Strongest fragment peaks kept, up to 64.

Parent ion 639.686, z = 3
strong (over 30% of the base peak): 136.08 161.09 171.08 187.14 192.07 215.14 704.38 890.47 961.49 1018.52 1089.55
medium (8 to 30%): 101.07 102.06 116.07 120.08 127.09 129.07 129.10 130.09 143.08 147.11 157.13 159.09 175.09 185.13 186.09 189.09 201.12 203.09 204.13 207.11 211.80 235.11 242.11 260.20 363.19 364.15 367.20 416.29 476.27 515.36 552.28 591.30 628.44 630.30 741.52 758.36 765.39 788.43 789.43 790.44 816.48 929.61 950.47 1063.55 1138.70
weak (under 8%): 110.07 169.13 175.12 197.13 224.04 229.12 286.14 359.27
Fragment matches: 147.11: y1+, 260.20: y2+, 359.27: y3+, 416.29: y4+, 515.36: y5+, 628.44: y6+, 741.52: y7+, 929.61: y9+, 630.30: b6+, 758.36: b7+, 129.10: y1-H2O+, 130.09: y1-NH3+, 101.07: imm. Q, 102.06: imm. E, 136.08: imm. Y
Best hit: VRD[Dehydrated]GYGQTESTLLVGVLK, 75%; alternatively none of these, 25%

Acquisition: Sample source (organism): Bacillus subtilis subsp. subtilis str. 168. Digestion of the proteins employed trypsin. Acquisition was done on Q Exactive.